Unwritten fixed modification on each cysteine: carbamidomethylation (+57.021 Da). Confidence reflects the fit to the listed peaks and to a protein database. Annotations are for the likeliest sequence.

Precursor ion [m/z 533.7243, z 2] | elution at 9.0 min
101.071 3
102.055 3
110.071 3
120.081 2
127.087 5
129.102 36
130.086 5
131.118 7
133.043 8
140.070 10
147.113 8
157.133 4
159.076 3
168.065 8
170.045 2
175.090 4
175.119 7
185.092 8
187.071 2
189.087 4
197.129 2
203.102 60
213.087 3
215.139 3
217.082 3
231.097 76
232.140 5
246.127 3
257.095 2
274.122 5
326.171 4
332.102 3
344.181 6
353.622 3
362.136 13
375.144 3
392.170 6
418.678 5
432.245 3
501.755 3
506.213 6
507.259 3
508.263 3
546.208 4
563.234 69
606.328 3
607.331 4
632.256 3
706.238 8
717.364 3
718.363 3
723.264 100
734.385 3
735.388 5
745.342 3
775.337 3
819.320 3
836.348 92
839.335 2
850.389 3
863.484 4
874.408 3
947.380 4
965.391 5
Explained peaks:
- y1, 175.119
- y2, 232.140
- y3, 392.170
- y4, 506.213
- y5, 563.234
- y6, 723.264
- y6 2+, 362.136
- y7, 836.348
- y7 2+, 418.678
- y8, 965.391
- b2, 231.097
- b3, 344.181
- y3-NH3, 375.144
- y5-NH3, 546.208
- y6-NH3, 706.238
- y6-NH3 2+, 353.622
- y7-NH3, 819.320
- y8-H2O, 947.380
- b2-H2O, 213.087
- b3-H2O, 326.171
- a2, 203.102
- int LC-CO, 246.127
- int LC, 274.122
- int CGN, 332.102
- immonium E, 102.055
- immonium C(cam), 133.043
First choice: TELCGNCGR [very strong]
Molecular formula: C39H67N15O16S2; Theoretical neutral mass: 1065.4332 Da; Precursor error: +0.8 ppm; Explained intensity: 74%; Backbone bonds with an ion: 8 of 8; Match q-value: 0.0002; Neutral mass: 1065.434 Da; Residues the ladder does not order: none

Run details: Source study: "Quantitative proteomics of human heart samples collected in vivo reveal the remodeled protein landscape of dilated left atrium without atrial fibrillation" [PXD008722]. The material is from Homo sapiens. Conditions of this sample: material: right atrium biopsy; clinical group: mitral valve regurgitation; fraction: 8. Digested with trypsin. Instrument: Q Exactive; fragmentation: HCD.